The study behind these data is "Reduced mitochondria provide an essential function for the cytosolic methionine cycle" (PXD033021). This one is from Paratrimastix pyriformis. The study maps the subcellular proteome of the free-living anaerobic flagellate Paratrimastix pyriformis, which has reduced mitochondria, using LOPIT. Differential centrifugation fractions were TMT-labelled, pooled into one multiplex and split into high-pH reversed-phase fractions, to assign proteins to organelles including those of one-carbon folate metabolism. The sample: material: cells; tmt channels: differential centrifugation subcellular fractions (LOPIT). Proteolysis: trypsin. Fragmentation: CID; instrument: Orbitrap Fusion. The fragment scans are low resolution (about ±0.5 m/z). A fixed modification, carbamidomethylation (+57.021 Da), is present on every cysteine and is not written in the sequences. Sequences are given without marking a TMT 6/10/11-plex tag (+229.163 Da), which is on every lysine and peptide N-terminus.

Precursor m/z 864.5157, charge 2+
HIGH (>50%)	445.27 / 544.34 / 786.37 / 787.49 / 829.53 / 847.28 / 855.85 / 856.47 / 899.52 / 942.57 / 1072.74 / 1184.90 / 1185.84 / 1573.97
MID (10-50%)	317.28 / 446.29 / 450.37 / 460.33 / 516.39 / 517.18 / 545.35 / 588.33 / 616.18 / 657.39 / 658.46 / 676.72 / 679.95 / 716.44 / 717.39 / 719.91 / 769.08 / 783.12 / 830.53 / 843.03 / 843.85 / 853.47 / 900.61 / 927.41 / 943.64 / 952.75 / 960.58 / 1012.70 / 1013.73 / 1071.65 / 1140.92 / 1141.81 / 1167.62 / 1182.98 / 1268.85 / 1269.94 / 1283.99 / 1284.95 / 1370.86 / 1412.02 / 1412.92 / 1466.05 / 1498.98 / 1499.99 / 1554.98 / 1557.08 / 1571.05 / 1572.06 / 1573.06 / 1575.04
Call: SQVLELLQQTLAR, 99%
Intensity explained: 44%; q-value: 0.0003; Protein match: Transcriptional repressor protein-related (PAPYR_7860, A0ABQ8UC19); Order not fixed by the main ion series: T10-R13
Marked peaks: 317.28 b1 | 445.27 b2 | 446.29 b2 iso1 | 460.33 y4 | 516.39 a3 | 544.34 b3 | 545.35 b3 iso1 | 588.33 y5 | 657.39 b4 | 658.46 b4 iso1 | 716.44 y6 | 717.39 y6 iso1 | 786.37 b5 | 829.53 y7 | 855.85 prec-H2O++ | 856.47 prec-NH3++ | 899.52 b6 | 942.57 y8 | 1012.70 b7 | 1071.65 y9 | 1167.62 y10-NH3 | 1184.90 y10 | 1268.85 b9 | 1412.02 y12